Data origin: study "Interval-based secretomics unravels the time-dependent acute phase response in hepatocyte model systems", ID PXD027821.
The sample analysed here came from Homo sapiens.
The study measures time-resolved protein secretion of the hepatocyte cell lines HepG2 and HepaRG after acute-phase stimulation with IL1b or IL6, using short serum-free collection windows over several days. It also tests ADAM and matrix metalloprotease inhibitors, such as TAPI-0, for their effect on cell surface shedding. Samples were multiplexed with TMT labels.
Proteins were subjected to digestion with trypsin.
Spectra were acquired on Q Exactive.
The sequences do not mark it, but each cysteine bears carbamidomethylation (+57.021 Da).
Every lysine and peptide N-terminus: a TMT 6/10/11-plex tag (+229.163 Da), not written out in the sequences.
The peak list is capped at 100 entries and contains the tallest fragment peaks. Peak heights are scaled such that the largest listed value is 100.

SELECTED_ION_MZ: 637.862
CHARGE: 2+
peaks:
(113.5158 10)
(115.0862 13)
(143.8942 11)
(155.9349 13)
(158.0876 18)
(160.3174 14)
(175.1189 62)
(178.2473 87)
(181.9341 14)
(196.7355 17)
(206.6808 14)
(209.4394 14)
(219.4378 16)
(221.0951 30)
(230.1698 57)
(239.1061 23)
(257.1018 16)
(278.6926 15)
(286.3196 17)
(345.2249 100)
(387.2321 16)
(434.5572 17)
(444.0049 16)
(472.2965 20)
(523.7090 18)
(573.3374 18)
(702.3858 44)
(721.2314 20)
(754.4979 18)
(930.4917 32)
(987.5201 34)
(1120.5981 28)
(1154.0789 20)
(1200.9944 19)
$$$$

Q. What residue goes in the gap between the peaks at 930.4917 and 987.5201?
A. Delta = 57.0284; match: glycine (G) (residue mass 57.0215).

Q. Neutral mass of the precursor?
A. 1273.709 Da, calculated as (m/z − 1.00728) × 2.

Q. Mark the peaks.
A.
- y(1), 175.1189
- y(3), 345.2249
- b(2), 472.2965
- b(4), 702.3858
- b(6), 930.4917
- b(7), 987.5201
- cleaved tag, 230.1698

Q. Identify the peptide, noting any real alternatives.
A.
- LETELDGLR: 0.98